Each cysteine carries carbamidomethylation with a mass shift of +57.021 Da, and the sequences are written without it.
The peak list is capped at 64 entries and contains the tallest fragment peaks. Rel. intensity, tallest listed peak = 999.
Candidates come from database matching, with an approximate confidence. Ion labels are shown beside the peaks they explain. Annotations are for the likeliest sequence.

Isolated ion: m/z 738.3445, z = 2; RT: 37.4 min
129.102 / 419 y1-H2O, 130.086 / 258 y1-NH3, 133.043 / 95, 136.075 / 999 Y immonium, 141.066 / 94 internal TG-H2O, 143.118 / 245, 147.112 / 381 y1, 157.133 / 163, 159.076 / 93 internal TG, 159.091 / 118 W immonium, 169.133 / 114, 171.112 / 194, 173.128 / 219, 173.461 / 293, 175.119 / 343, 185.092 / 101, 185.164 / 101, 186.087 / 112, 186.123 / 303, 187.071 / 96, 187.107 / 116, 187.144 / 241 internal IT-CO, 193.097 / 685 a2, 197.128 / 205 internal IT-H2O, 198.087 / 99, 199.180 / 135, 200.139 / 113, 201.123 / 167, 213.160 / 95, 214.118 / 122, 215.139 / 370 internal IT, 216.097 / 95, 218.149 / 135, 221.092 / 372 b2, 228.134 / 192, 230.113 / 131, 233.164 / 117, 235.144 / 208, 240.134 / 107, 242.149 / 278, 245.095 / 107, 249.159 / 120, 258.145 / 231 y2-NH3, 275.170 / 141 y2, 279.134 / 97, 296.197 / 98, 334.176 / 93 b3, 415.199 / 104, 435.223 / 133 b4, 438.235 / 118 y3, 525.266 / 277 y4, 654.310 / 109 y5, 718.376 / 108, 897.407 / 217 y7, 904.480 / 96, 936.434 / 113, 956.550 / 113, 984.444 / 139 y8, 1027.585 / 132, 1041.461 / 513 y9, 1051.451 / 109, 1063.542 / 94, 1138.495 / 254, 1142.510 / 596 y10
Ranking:
1) GYITGSGWESYQK [very high]
Mods: none | Elemental formula: C67H94N16O22 | Theoretical neutral mass: 1474.6729 Da | Intensity explained: 53% | Neutral mass: 1474.674 Da | Residues the ladder does not order: G1-Y2, G7-W8

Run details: The digestion used trypsin. Setup: Orbitrap Fusion, HCD.